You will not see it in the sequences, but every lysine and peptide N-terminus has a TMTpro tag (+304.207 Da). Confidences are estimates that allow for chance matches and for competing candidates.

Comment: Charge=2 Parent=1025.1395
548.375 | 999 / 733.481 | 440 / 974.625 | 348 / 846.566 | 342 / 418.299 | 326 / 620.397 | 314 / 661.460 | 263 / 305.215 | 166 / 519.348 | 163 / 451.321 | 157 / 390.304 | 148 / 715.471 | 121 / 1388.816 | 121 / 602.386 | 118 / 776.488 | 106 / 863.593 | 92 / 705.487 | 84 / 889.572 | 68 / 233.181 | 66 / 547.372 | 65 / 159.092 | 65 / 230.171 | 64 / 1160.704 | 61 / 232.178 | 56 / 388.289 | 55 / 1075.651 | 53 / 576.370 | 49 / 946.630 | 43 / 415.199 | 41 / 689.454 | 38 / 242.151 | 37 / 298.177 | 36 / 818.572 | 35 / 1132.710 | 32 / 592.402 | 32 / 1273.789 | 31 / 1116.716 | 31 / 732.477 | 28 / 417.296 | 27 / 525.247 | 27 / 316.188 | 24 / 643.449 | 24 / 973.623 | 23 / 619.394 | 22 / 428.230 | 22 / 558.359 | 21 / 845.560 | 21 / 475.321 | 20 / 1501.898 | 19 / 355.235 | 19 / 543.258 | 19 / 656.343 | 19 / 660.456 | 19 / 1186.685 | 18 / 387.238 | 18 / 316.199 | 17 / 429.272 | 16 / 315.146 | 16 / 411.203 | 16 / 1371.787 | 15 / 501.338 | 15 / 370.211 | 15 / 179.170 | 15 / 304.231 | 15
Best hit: ITTLLQWLDLPK (0.99)
PTMs: only the fixed ones
Matched intensity: 86%
Bonds covered: 11 of 11
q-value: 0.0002
Protein's organism: Mus musculus
Observed mass: 2048.264 Da
Stretches of unproven order: none
Identified fragments:
548.375 | 999 (y2) / 733.481 | 440 (b4) / 974.625 | 348 (b6) / 846.566 | 342 (b5) / 418.299 | 326 (b1) / 620.397 | 314 (b3) / 661.460 | 263 (y3) / 305.215 | 166 (cleaved tag) / 519.348 | 163 (b2) / 451.321 | 157 (y1) / 390.304 | 148 (a1) / 715.471 | 121 (b4-H2O) / 1388.816 | 121 (b9) / 602.386 | 118 (b3-H2O) / 776.488 | 106 (y4) / 863.593 | 92 (none) / 705.487 | 84 (a4) / 889.572 | 68 (y5) / 233.181 | 66 (none) / 547.372 | 65 (none) / 159.092 | 65 (immonium W) / 230.171 | 64 (none) / 1160.704 | 61 (b7) / 232.178 | 56 (none) / 388.289 | 55 (none) / 1075.651 | 53 (y6) / 576.370 | 49 (none) / 946.630 | 43 (a6) / 415.199 | 41 (int. WLD) / 689.454 | 38 (none) / 242.151 | 37 (int. LQ) / 298.177 | 36 (int. TTL-H2O) / 818.572 | 35 (a5) / 1132.710 | 32 (a7) / 592.402 | 32 (a3) / 1273.789 | 31 (b8) / 1116.716 | 31 (none) / 732.477 | 28 (none) / 417.296 | 27 (none) / 525.247 | 27 (none) / 316.188 | 24 (int. TTL) / 643.449 | 24 (y3-H2O) / 973.623 | 23 (none) / 619.394 | 22 (none) / 428.230 | 22 (int. LQW) / 558.359 | 21 (none) / 845.560 | 21 (none) / 475.321 | 20 (none) / 1501.898 | 19 (b10) / 355.235 | 19 (int. LLQ) / 543.258 | 19 (int. QWLD) / 656.343 | 19 (none) / 660.456 | 19 (none) / 1186.685 | 18 (y7-NH3) / 387.238 | 18 (none) / 316.199 | 17 (none) / 429.272 | 16 (int. TTLL) / 315.146 | 16 (int. QW) / 411.203 | 16 (none) / 1371.787 | 15 (b9-NH3) / 501.338 | 15 (b2-H2O) / 370.211 | 15 (none) / 179.170 | 15 (none) / 304.231 | 15 (none)

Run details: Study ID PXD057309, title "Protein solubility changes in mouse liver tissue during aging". The biological source of the sample is Mus musculus. Sample conditions: run type: fraction series; material: liver; fraction: 40. Proteolysis was carried out with trypsin. The instrument was Orbitrap Exploris 480, and the fragmentation method was HCD.